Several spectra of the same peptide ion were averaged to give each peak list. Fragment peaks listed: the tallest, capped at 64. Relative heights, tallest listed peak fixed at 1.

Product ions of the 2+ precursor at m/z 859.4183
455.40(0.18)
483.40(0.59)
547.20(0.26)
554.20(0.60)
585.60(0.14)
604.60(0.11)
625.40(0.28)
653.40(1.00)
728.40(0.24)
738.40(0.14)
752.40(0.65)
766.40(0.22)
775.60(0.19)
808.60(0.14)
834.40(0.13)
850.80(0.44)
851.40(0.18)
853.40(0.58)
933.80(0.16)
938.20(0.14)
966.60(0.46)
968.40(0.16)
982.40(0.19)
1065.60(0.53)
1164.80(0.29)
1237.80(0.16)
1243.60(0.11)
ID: Q(pyro)AYHAVVLSYGAEGNR
Posterior probability: 90%
Modifications: cyclisation to pyroglutamate on Q1; Monoisotopic mass: 1716.8220 Da; Share of listed intensity explained: 70%
Peaks accounted for:
455.40(0.18) (?)
483.40(0.59) (b4)
547.20(0.26) (?)
554.20(0.60) (b5)
585.60(0.14) (?)
604.60(0.11) (?)
625.40(0.28) (a6)
653.40(1.00) (b6)
728.40(0.24) (?)
738.40(0.14) (?)
752.40(0.65) (b7)
766.40(0.22) (y7)
775.60(0.19) (?)
808.60(0.14) (?)
834.40(0.13) (?)
850.80(0.44) (p-18(2+))
851.40(0.18) (?)
853.40(0.58) (y8)
933.80(0.16) (?)
938.20(0.14) (?)
966.60(0.46) (y9)
968.40(0.16) (?)
982.40(0.19) (?)
1065.60(0.53) (y10)
1164.80(0.29) (y11)
1237.80(0.16) (?)
1243.60(0.11) (b12)

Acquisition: The sample was prepared from Danio rerio. Tandem mass spectra were obtained by CID. Fragment m/z values are accurate only to about 0.5.